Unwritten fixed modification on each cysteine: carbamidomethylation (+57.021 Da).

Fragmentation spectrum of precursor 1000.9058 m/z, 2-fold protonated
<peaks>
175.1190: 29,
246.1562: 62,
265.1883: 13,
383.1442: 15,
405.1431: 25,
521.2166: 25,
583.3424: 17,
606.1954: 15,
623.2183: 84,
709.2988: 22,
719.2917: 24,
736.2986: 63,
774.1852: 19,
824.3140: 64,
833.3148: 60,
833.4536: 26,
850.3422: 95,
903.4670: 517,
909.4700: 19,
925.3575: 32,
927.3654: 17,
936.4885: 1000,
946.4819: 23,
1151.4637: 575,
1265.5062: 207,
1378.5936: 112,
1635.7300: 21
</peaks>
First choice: MSM(ox)QELNPETSTDCDAR
Conf.: moderate, 65%
Could also be: M(ox)SMQELNPETSTDCDAR - very weak, 30%
These differ only in where the modification sits.
Protein match: RecQ-like DNA helicase BLM (BLM, P54132)
Position in protein: 348-364
Observed mass: 1999.797 Da
Identified fragments for the first candidate:
y1 175.1190
y2 246.1562
internal M(ox)QE 405.1431
y4 521.2166
b5-NH3 606.1954
b5 623.2183
b6 736.2986
y7 824.3140
b7-NH3 833.3148
b7 850.3422
y8 925.3575
y10 1151.4637
y11 1265.5062
y12 1378.5936

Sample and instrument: The specimen is from Homo sapiens. Protease: trypsin. The technique used to fragment the peptides was HCD.